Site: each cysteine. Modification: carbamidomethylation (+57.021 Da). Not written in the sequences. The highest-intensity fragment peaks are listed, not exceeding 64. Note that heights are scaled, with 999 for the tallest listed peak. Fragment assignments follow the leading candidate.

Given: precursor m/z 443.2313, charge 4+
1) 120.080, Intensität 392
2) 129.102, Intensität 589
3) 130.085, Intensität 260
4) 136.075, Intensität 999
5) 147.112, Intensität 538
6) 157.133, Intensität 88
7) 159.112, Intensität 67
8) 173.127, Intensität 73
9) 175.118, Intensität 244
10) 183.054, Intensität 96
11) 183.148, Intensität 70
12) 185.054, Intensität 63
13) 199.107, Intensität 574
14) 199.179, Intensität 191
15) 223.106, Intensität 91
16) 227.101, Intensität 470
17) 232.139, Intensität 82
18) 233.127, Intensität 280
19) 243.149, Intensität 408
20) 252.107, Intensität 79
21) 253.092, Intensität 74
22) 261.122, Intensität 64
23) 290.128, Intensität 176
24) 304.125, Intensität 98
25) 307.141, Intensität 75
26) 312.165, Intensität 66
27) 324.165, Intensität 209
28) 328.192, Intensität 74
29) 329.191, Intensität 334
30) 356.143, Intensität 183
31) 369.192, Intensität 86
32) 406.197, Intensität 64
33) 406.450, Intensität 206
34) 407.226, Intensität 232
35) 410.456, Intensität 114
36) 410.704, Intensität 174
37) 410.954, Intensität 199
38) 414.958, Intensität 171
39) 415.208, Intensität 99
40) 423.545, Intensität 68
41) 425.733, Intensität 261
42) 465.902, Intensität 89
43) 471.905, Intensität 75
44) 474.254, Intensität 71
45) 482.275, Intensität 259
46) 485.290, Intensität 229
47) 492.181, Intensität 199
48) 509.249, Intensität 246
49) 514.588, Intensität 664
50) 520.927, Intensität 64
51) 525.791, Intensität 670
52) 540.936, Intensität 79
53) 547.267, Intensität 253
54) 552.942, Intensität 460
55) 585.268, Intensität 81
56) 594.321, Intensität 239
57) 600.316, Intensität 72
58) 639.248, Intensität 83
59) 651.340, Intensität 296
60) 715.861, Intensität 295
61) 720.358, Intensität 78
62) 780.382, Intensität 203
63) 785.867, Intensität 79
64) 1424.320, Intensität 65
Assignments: y1+ = 175.12, a2+ = 183.15, y2+ = 232.14, y4++ = 243.15, y3-NH3+ = 312.17, y3+ = 329.19, int(PEE) = 356.14, y6++ = 369.19, y14++++ = 414.96, y14++++ 13C = 415.21, y7++ = 425.73, y8++ = 482.28, y4+ = 485.29, y9++ = 525.79, y14+++ = 552.94, y10++ = 594.32, y5+ = 600.32, y11++ = 651.34, y12++ = 715.86, y13++ = 780.38
What it could be:
1) LPEENHSLIHDRPGR	firm
Elemental formula: C75H120N26O24
Calculated monoisotopic mass: 1768.8969 Da
Error: -0.4 ppm
Matched intensity: 35%
Bonds covered: 14 of 14
Protein: Peptidyl-prolyl cis-trans isomerase CYP8 (CPR8, P53728)
Residues: 137-151

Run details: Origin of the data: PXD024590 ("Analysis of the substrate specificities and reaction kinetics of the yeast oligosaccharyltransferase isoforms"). Source species: Saccharomyces cerevisiae. Conditions of this sample: strain: BY4742 derivative; material: purified oligosaccharyltransferase complex; genotype: OST3 complex only (ost6 deletion, OST3 overexpression, OST4-1D4 tag); extract: tryptic peptides, EndoH deglycosylated. The protein sample was treated with trypsin for digestion. Instrument = Q Exactive; fragmentation = HCD.